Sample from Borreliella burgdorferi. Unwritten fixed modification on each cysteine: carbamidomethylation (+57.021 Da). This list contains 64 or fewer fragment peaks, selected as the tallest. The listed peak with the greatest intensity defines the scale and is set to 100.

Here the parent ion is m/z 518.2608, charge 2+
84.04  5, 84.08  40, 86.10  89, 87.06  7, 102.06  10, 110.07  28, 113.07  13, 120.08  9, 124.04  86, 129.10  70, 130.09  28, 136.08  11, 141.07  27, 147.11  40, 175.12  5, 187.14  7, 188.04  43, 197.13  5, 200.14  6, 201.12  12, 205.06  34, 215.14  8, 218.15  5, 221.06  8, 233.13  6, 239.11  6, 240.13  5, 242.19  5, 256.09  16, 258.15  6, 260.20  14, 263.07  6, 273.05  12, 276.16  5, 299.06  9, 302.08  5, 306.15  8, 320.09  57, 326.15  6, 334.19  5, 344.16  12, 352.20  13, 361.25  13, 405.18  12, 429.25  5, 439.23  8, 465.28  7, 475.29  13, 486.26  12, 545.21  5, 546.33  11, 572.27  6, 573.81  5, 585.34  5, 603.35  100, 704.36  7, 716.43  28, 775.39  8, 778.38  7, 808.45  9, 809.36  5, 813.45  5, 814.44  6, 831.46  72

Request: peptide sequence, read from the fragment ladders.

The 2+ precursor ion, m/z 518.2608, has neutral mass 1034.507 Da.

Start at 19.018 (water plus a proton) and follow the y series from the C-terminus:
y1 147.11: +128.09 = K
y2 260.20: +113.09 = L/I
y3 361.25: +101.05 = T
y4 475.29: +114.04 = N
y5 546.33: +71.04 = A
y6 603.35: +57.02 = G
y7 716.43: +113.08 = L/I
y8 831.46: +115.03 = D
From: last y ion; to: whole peptide (MH+); difference: 204.05 = possibly G + M(+15.99)

The b-ion series, read from the N-terminus, with a start of 1.007 (one proton):
b2 205.06: +204.05 = possibly G + M(+15.99)
b3 320.09: +115.03 = D

From these steps alone: [204.05]DLGANTLK. Leu and Ile weigh the same, so both are written L.

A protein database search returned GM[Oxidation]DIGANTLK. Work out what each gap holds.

GM[Oxidation] accounts for the 204.05 gap (calc. 204.057).
Calculated mass 1034.507 Da; observed 1034.507 Da.

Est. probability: 99%
Annotated peaks: y1 (147.11), y2 (260.20), y3 (361.25), y4 (475.29), y5 (546.33), y6 (603.35), y7 (716.43), y8 (831.46), b2 (205.06), b3 (320.09), y1-H2O (129.10), y1-NH3 (130.09), y2-H2O (242.19), y6-H2O (585.34), y8-H2O (813.45), y8-NH3 (814.44), b2-CH4SO (141.07), b3-CH4SO (256.09), b3-H2O (302.08), parent-CH4SO 2+ (486.26), int TL-CO (187.14), int TL-H2O (197.13), int TL (215.14), int M[Oxidation]D (263.07), int GANT (344.16), Imm-K-NH3 (84.08), Imm-L/I (86.10), Imm-N (87.06)